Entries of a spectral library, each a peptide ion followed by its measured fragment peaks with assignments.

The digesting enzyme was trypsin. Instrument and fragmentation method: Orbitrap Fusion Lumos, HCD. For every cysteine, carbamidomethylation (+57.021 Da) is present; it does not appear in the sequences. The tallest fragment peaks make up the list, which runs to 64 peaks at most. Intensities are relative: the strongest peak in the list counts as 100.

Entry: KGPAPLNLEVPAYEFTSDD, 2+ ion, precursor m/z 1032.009
120.081[24] Imm-F
126.055[9]
129.103[8]
136.076[35] Imm-Y
138.055[16]
141.103[8]
168.066[6]
169.098[22] b2-NH3
171.077[5] internal TS-H2O
175.072[5] internal SD-CO
175.119[5]
178.177[7]
186.077[5]
189.087[7] internal TS
201.124[6]
203.067[14] internal SD
204.087[13]
221.129[8] internal FT-CO
228.135[4] internal LN
231.114[6] internal FT-H2O
249.072[16] y2
249.124[14] internal FT
259.109[4] internal EF-H2O
265.119[5] internal YE-CO
277.119[5] internal EF
286.104[6] internal TSD-H2O
293.114[19] internal YE
304.114[6] internal TSD
304.166[6]
309.193[5]
318.094[5] y3-H2O
318.146[5]
325.188[10] internal PLN
332.161[23] internal PAY
336.104[11] y3
354.214[8] b4
360.156[8]
433.210[9]
437.152[9] y4
438.272[6] internal PLNL
440.183[5] internal YEF
461.204[37] internal PAYE
564.355[5] b6
567.315[11] internal PLNLE
580.276[5]
584.222[7] y5
608.272[9] internal PAYEF
666.384[9] internal PLNLEV
678.394[7] b7
691.308[5]
709.319[5] internal PAYEFT
791.479[9] b8
834.474[4]
891.494[4]
920.522[34] b9
991.595[20] a10
1001.581[4] b10-H2O
1002.569[9] b10-NH3
1019.591[100] b10
1044.419[8] y9
1062.622[5]
1187.681[26] b12
1350.745[9] b13
1479.789[14] b14
Estimated probability: 99%